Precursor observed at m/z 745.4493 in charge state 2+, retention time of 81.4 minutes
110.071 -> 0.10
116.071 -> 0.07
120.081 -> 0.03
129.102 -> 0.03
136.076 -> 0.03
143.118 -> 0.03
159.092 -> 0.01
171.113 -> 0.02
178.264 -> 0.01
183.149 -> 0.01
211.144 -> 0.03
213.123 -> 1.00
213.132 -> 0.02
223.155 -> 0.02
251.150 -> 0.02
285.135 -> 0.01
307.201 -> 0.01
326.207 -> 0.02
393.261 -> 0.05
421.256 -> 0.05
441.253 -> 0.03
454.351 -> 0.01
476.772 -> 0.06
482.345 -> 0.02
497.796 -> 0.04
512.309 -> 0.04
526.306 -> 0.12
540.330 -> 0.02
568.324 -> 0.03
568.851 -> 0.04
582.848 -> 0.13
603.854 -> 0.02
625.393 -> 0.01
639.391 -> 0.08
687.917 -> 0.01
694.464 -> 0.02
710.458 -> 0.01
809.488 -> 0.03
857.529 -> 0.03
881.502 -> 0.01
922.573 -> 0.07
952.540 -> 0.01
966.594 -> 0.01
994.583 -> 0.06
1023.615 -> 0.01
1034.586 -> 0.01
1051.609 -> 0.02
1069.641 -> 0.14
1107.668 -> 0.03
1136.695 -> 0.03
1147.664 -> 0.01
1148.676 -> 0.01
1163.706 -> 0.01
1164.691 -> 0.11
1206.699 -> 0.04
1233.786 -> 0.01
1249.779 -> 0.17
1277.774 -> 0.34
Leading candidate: GILHFIDRVLLPP
Estimated probability: 99%
PTMs: none
Chemical formula: C72H116N18O16
Calculated mass: 1488.8817 Da
Precursor error: +1.6 ppm
Backbone bonds with an ion: 11 of 12
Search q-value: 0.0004
Protein: Stabilin-1 (STAB1, Q9NY15)
Order taken from the database: G1-I2
Fragment ions:
110.071  Imm-H
116.071  y1
120.081  Imm-F
143.118  a2
171.113  b2
183.149  LP-CO internal
211.144  LP internal
213.123  y2
223.155  LH-CO internal
251.150  LH internal
285.135  HF internal
326.207  y3
393.261  a4
421.256  b4
476.772  b8²⁺
482.345  RVLL internal
526.306  b9²⁺
540.330  a5
568.324  b5
582.848  b10²⁺
603.854  y10²⁺
639.391  b11²⁺
687.917  b12²⁺
694.464  y6
809.488  y7
922.573  y8
952.540  b8
1023.615  a9
1034.586  b9-NH3
1051.609  b9
1069.641  y9
1136.695  a10
1147.664  b10-NH3
1148.676  b10-NH3 isotope
1164.691  b10
1206.699  y10
1249.779  a11
1277.774  b11

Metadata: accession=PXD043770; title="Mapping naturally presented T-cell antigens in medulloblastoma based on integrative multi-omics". The origin of the sample is Homo sapiens. Sample conditions: material: brain tumor tissue; clinical group: medulloblastoma; extract: HLA class II immunoprecipitation (Tü39 and L243). Digestion protocol: none (no protease). The mass spectrometer used was Orbitrap Fusion Lumos, with HCD as the fragmentation method.